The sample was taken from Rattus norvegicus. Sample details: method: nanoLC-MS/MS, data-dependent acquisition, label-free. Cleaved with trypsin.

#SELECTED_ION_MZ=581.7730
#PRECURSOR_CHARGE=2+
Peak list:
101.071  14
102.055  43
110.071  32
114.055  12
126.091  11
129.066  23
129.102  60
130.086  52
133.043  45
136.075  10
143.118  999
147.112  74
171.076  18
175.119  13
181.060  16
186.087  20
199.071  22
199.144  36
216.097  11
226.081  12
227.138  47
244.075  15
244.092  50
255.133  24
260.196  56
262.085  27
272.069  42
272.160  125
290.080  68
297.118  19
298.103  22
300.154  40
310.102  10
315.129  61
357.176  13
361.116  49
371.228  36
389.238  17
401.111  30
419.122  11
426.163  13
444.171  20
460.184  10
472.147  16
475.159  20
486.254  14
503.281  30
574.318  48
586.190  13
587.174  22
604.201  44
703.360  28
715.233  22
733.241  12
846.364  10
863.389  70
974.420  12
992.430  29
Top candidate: [+57.0215]-LEC[+57.0215]EANEIK
Match probability: 0.90
Other possibilities: none in contention
Mods: carbamidomethylation on the N-terminus and carbamidomethylation on C3
Monoisotopic mass: 1161.5336 Da
Error: -1.8 ppm
Share of listed intensity explained: 83%
Bonds covered: 8 of 8
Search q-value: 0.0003
Neutral mass: 1161.531 Da
Ion assignments: y_1 = 147.112; y_2 = 260.196; y_3 = 389.238; y_4 = 503.281; y_5 = 574.318; y_6 = 703.360; y_7 = 863.389; y_8 = 992.430; b_2 = 300.154; b_3 = 460.184; y_1-H2O = 129.102; y_1-NH3 = 130.086; y_3-H2O = 371.228; y_4-NH3 = 486.254; y_7-NH3 = 846.364; y_8-H2O = 974.420; a_1 = 143.118; a_2 = 272.160; int AN = 186.087; int NE-CO = 216.097; int NE-H2O = 226.081; int NE = 244.092; int EC[+57.0215]-CO = 262.085; int EC[+57.0215]-H2O = 272.069; int EC[+57.0215] = 290.080; int EAN-H2O = 297.118; int EAN = 315.129; int NEI = 357.176; int C[+57.0215]EA = 361.116; int EC[+57.0215]E-H2O = 401.111; int EC[+57.0215]E = 419.122; int EANE = 444.171; int C[+57.0215]EAN = 475.159; immonium E = 102.055; immonium C(cam) = 133.043